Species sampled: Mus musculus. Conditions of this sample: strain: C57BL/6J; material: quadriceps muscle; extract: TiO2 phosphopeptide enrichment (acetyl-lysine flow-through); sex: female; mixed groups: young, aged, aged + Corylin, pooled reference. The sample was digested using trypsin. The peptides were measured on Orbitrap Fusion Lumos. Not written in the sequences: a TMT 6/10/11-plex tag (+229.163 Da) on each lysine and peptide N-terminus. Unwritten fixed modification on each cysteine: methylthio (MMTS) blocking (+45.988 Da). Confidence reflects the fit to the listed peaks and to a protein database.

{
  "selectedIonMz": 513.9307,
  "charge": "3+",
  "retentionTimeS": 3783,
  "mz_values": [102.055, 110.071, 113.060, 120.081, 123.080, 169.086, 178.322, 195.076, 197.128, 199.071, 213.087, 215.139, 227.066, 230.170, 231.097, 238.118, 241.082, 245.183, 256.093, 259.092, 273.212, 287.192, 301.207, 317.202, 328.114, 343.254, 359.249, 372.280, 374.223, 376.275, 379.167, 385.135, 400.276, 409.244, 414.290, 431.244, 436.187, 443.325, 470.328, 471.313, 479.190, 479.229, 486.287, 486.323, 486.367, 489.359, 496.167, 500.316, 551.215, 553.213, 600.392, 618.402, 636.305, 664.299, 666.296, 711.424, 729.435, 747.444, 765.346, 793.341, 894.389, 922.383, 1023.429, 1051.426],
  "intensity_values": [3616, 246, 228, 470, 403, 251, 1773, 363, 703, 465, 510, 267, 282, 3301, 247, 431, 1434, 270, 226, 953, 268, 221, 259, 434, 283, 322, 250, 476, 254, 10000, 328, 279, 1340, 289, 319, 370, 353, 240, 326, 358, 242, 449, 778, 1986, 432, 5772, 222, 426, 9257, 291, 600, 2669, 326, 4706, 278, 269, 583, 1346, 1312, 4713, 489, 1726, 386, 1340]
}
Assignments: 376.275 [y1+ +K] | 489.359 [y2+ +L] | 245.183 [y2++] | 618.402 [y3+ +E] | 747.444 [y4+ +E] | 374.223 [y4++] | 379.167 [b1+ +C] | 436.187 [b2+ +G] | 551.215 [b3+ +D] | 664.299 [b4+ +L] | 793.341 [b5+ +E] | 922.383 [b6+ +E] | 1051.426 [b7+ +E] | 359.249 [y1-NH3+] | 600.392 [y3-H2O+] | 729.435 [y4-H2O+] | 486.287 [y6-H2O++] | 636.305 [a4+] | 765.346 [a5+] | 894.389 [a6+] | 1023.429 [a7+] | 231.097 [internal EE-CO] | 241.082 [internal EE-H2O] | 259.092 [internal EE] | 102.055 [imm(E)] | 230.170 [cleaved tag]
Candidate: CGDLEEELK
Estimated probability: 99%
Modifications: only the fixed ones
Formula: C59[13C]8H112N12[15N]2O22S2
Calculated mass: 1538.7726 Da
Precursor error: -1.5 ppm
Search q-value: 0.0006
Measured neutral mass: 1538.770 Da
Order not shown by the fragments: none